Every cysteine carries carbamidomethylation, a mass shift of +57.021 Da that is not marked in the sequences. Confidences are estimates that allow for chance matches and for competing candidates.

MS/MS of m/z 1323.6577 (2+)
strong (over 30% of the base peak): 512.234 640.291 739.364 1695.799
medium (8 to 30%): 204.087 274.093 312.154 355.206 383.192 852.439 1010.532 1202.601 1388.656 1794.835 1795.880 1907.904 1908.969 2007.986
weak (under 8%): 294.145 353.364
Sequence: (pyro)-QTVAEQVLVGSYCAFSNQGGLVHAK
Conf.: 90%
Mods: cyclisation to pyroglutamate on the N-terminus
Chemical formula: C116H180N32O37S
Precursor error: +3.8 ppm
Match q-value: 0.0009
Source protein: Eukaryotic translation initiation factor 6 (eif6, Q6ZM19)
Location: 140-164
Stretches of unproven order: Q1-V3, G10-Y12, C13-F15, S16-V22, H23-K25
Interpreted peaks: [(355.206, "y3"), (1010.532, "y10"), (1388.656, "y13"), (1695.799, "y16"), (1794.835, "y17"), (1907.904, "y18"), (312.154, "b3"), (383.192, "b4"), (512.234, "b5"), (640.291, "b6"), (739.364, "b7"), (852.439, "b8"), (294.145, "b3-H2O")]

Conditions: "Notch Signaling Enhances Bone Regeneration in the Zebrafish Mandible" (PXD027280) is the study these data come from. This one is from Danio rerio. Recorded for this sample: material: regenerating mandible tissue. Proteins were digested with trypsin. The peptides were measured on Q Exactive HF. The peak lists were processed by MaxQuant, which moves fragments of known charge to their 1+ m/z.